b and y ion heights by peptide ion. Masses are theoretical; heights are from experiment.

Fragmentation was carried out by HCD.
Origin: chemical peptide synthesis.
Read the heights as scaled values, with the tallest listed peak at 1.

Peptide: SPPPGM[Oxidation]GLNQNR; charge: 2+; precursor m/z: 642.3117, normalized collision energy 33
pic 1099.531 / 0.77 (y10)
pic 1002.479 / 0.35 (y9)
pic 905.426 / 0.06 (y8)
pic 848.404 / 0.02 (y7)
pic 701.369 / 0.08 (y6)
pic 598.796 / 0.23 (y11^2+)
pic 550.269 / 1.00 (y10^2+)
pic 531.263 / 0.03 (y4)
pic 501.743 / 0.25 (y9^2+)
pic 417.220 / 0.02 (y3)
pic 282.145 / 0.12 (b3)
pic 185.092 / 0.45 (b2)
pic 175.119 / 0.03 (y1)

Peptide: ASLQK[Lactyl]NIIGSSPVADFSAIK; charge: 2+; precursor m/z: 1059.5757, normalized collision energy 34
pic 1718.932 / 0.08 (y16)
pic 1518.816 / 0.21 (y15)
pic 1404.773 / 0.13 (y14)
pic 1291.689 / 0.67 (y13)
pic 1178.605 / 1.00 (y12)
pic 1121.584 / 0.15 (y11)
pic 1034.552 / 0.22 (y10)
pic 947.520 / 0.66 (y9)
pic 827.462 / 0.22 (b7)
pic 751.398 / 0.42 (y7)
pic 714.378 / 0.21 (b6)
pic 680.361 / 0.25 (y6)
pic 600.335 / 0.25 (b5)
pic 565.334 / 0.47 (y5)
pic 418.266 / 0.32 (y4)
pic 400.219 / 0.26 (b4)
pic 272.160 / 0.18 (b3)
pic 260.197 / 0.18 (y2)
pic 159.076 / 0.08 (b2)
pic 147.113 / 0.33 (y1)

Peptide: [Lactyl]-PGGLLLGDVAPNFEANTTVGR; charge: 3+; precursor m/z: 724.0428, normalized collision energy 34
pic 1547.745 / 0.03 (y15)
pic 1490.723 / 0.02 (y14)
pic 1375.696 / 0.02 (y13)
pic 1276.628 / 0.17 (y12)
pic 1205.591 / 0.84 (y11)
pic 1176.626 / 0.01 (b12)
pic 1108.538 / 0.16 (y10)
pic 994.495 / 0.26 (y9)
pic 894.493 / 0.01 (b9)
pic 847.427 / 0.28 (y8)
pic 795.425 / 0.01 (b8)
pic 718.384 / 0.35 (y7)
pic 680.398 / 0.02 (b7)
pic 647.347 / 0.15 (y6)
pic 638.818 / 0.04 (y12^2+)
pic 623.376 / 0.08 (b6)
pic 603.299 / 0.23 (y11^2+)
pic 533.304 / 0.10 (y5)
pic 510.292 / 0.42 (b5)
pic 432.257 / 0.09 (y4)
pic 397.208 / 1.00 (b4)
pic 331.209 / 0.05 (y3)
pic 284.124 / 1.00 (b3)
pic 232.140 / 0.09 (y2)
pic 227.103 / 0.23 (b2)
pic 175.119 / 0.10 (y1)
pic 170.081 / 0.08 (b1)

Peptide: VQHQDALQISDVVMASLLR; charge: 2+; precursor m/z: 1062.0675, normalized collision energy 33
pic 1896.001 / 0.08 (y17)
pic 1758.942 / 0.38 (y16)
pic 1630.883 / 0.81 (y15)
pic 1564.779 / 0.01 (b14)
pic 1515.856 / 0.49 (y14)
pic 1444.819 / 0.57 (y13)
pic 1433.738 / 0.04 (b13)
pic 1334.670 / 0.05 (b12)
pic 1331.735 / 0.85 (y12)
pic 1235.601 / 0.07 (b11)
pic 1203.677 / 0.79 (y11)
pic 1120.575 / 0.02 (b10)
pic 1090.593 / 1.00 (y10)
pic 1033.542 / 0.14 (b9)
pic 1003.560 / 0.23 (y9)
pic 948.504 / 0.69 (y17^2+)
pic 920.458 / 0.26 (b8)
pic 888.534 / 0.45 (y8)
pic 792.400 / 0.28 (b7)
pic 789.465 / 0.20 (y7)
pic 717.373 / 0.01 (b13^2+)
pic 690.397 / 0.22 (y6)
pic 679.316 / 0.38 (b6)
pic 618.304 / 0.01 (b11^2+)
pic 608.279 / 0.26 (b5)
pic 559.356 / 0.12 (y5)
pic 493.252 / 0.18 (b4)
pic 488.319 / 0.12 (y4)
pic 401.287 / 0.05 (y3)
pic 365.193 / 0.60 (b3)
pic 288.203 / 0.06 (y2)
pic 228.134 / 0.09 (b2)
pic 175.119 / 0.29 (y1)

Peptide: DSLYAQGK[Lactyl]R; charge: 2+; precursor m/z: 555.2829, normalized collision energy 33
pic 907.500 / 0.11 (y7)
pic 794.416 / 0.89 (y6)
pic 631.352 / 1.00 (y5)
pic 560.315 / 0.37 (y4)
pic 550.251 / 0.01 (b5)
pic 479.214 / 0.02 (b4)
pic 432.257 / 0.27 (y3)
pic 397.711 / 0.02 (y6^2+)
pic 375.235 / 0.02 (y2)
pic 316.180 / 0.01 (y5^2+)
pic 316.150 / 0.15 (b3)
pic 280.661 / 0.01 (y4^2+)
pic 203.066 / 0.14 (b2)
pic 175.119 / 0.14 (y1)

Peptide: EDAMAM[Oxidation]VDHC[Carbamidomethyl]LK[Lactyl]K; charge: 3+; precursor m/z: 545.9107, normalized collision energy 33
pic 460.313 / 0.21 (y3)
pic 347.229 / 0.52 (y2)
pic 316.114 / 0.13 (b3)
pic 245.077 / 0.30 (b2)
pic 147.113 / 1.00 (y1)

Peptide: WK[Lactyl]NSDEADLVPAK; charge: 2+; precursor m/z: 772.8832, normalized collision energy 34
pic 1358.680 / 0.04 (y12)
pic 1158.564 / 0.19 (y11)
pic 1044.521 / 0.08 (y10)
pic 1018.411 / 0.03 (b8)
pic 957.489 / 0.04 (y9)
pic 842.462 / 0.04 (y8)
pic 832.347 / 0.03 (b6)
pic 713.419 / 0.02 (y7)
pic 642.382 / 0.02 (y6)
pic 588.278 / 0.06 (b4)
pic 527.355 / 0.05 (y5)
pic 501.246 / 0.03 (b3)
pic 414.271 / 0.11 (y4)
pic 387.203 / 0.16 (b2)
pic 315.203 / 1.00 (y3)
pic 218.150 / 0.16 (y2)
pic 147.113 / 0.22 (y1)

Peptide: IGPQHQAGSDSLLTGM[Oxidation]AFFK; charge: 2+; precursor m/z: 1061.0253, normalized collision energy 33
pic 1588.768 / 0.17 (y15)
pic 1460.709 / 0.53 (y14)
pic 1405.707 / 0.31 (b14)
pic 1389.672 / 0.43 (y13)
pic 1304.659 / 0.53 (b13)
pic 1191.575 / 0.52 (b12)
pic 1130.591 / 0.19 (y10)
pic 1078.491 / 0.32 (b11)
pic 1004.483 / 0.19 (y19^2+)
pic 991.459 / 0.33 (b10)
pic 975.973 / 0.20 (y18^2+)
pic 930.475 / 0.22 (y8)
pic 863.417 / 0.50 (y16^2+)
pic 817.391 / 0.42 (y7)
pic 732.379 / 0.54 (b7)
pic 731.868 / 0.29 (b15^2+)
pic 716.344 / 0.42 (y6)
pic 703.357 / 0.19 (b14^2+)
pic 661.342 / 0.96 (b6)
pic 596.291 / 0.26 (b12^2+)
pic 539.749 / 0.51 (b11^2+)
pic 533.283 / 0.89 (b5)
pic 512.287 / 0.61 (y4)
pic 496.233 / 0.20 (b10^2+)
pic 441.250 / 0.55 (y3)
pic 396.224 / 0.30 (b4)
pic 294.181 / 1.00 (y2)
pic 147.113 / 0.65 (y1)

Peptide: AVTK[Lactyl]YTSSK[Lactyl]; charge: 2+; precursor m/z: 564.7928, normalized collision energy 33
pic 958.473 / 0.01 (y7)
pic 910.452 / 0.01 (b8)
pic 857.425 / 0.01 (y6)
pic 823.420 / 0.01 (b7)
pic 736.388 / 0.03 (b6)
pic 657.309 / 0.06 (y5)
pic 635.340 / 0.07 (b5)
pic 529.274 / 0.01 (y8^2+)
pic 494.246 / 0.10 (y4)
pic 472.277 / 0.11 (b4)
pic 393.198 / 0.19 (y3)
pic 306.166 / 0.76 (y2)
pic 272.160 / 0.05 (b3)
pic 219.134 / 1.00 (y1)
pic 171.113 / 0.22 (b2)